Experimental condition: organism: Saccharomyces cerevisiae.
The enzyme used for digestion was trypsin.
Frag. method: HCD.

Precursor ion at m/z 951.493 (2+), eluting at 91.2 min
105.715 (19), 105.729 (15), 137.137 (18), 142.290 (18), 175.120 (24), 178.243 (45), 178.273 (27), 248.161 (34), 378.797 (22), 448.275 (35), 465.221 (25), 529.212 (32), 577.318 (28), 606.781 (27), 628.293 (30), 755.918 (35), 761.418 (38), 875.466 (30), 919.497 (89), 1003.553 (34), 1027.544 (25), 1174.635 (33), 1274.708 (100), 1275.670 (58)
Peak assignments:
- 248.161: y2
- 448.275: y4
- 577.318: y5
- 1003.553: y9
- 1274.708: y12
- 755.918: y14^2
- 628.293: b5
- 919.497: precursor-CH4SO^2
Likeliest peptide: FPM[Oxidation]HVTAVQNAIESITK (prob. 0.90)
PTMs: oxidation on M3
Elemental formula: C84H136N22O26S
Theoretical neutral mass: 1900.9717 Da
Bonds covered: 6 of 16
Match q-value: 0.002
Measured neutral mass: 1900.971 Da
Stretches of unproven order: F1-M3, H4-V5, T6-V8, Q9-I12, S14-I15, T16-K17